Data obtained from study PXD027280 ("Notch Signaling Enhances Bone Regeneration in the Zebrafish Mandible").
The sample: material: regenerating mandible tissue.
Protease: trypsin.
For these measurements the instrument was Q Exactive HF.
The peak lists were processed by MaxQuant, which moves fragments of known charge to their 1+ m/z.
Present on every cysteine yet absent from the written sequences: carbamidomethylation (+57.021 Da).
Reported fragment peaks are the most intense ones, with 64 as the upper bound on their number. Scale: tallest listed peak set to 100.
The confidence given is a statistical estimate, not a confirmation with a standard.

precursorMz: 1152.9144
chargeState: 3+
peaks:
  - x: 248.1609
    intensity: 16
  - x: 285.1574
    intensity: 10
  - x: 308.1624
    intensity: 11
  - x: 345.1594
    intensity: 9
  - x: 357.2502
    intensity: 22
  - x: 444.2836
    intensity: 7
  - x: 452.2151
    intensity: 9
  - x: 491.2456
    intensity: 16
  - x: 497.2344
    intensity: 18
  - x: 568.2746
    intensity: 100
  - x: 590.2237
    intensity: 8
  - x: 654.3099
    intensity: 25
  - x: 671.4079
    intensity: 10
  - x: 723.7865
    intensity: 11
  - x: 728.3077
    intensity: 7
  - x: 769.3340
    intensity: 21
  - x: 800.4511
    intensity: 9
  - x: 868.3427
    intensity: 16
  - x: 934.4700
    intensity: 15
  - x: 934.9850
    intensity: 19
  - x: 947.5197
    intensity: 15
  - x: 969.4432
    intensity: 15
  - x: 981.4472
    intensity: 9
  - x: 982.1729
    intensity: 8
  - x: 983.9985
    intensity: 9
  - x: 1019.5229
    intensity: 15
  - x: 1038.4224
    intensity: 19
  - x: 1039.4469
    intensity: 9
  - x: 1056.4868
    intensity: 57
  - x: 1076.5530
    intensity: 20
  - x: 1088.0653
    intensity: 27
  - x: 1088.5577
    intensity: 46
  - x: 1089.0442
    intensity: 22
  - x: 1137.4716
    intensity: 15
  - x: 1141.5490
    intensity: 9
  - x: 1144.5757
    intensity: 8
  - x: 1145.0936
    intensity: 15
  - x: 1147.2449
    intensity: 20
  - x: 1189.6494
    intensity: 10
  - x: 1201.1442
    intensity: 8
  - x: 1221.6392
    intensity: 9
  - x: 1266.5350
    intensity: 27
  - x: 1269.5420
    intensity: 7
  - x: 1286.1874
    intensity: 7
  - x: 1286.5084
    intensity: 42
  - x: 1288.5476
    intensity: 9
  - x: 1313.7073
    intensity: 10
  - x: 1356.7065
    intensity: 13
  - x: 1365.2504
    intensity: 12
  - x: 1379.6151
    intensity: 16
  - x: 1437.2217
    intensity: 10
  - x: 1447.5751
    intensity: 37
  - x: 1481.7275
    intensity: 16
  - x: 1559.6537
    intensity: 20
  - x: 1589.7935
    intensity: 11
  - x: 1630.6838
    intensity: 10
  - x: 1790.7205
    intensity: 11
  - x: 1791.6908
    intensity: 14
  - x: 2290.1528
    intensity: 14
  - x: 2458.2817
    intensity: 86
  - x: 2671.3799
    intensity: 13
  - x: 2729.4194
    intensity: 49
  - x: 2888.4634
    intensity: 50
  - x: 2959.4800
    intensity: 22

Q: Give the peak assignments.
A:
m/z 568.2746: b6
m/z 2458.2817: y22
m/z 1056.4868: b11
m/z 2729.4194: y25
m/z 1088.5577: y19²⁺ isotope
m/z 1088.0653: y19²⁺
m/z 357.2502: y3
m/z 1076.5530: y9
m/z 1147.2449: precursor-NH3³⁺
m/z 497.2344: b5
m/z 934.4700: y16²⁺
m/z 947.5197: y8
m/z 1019.5229: y18²⁺
m/z 1356.7065: y25-NH3²⁺
m/z 308.1624: b3-H2O
m/z 1589.7935: b16
m/z 671.4079: y6
m/z 285.1574: int. IGN
m/z 1189.6494: y10
m/z 800.4511: y7
m/z 1039.4469: b11-NH3
m/z 981.4472: b10-H2O
m/z 983.9985: y17²⁺
m/z 1144.5757: y20²⁺
m/z 1201.1442: y21²⁺
m/z 728.3077: b7
m/z 1286.1874: y23²⁺
m/z 444.2836: y4

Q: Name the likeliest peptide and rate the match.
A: [Gln->pyro-Glu]-QTIGNACGTIGLIHAVANNQNHLEFELNSPLK 0.99

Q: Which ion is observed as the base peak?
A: The signal at m/z 568.2746 is annotated b6: the first 6 residues (QTIGNA), charge 1+.

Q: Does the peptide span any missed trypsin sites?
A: None were missed.

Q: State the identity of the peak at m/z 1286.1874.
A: That peak, m/z 1286.1874, is y23²⁺: the last 23 residues (IGLIHAVANNQNHLEFELNSPLK), charge 2+.

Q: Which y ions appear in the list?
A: y3, y4, y6, y7, y8, y9, y10, y16, y17, y18, y19, y20, y21, y22, y23 and y25.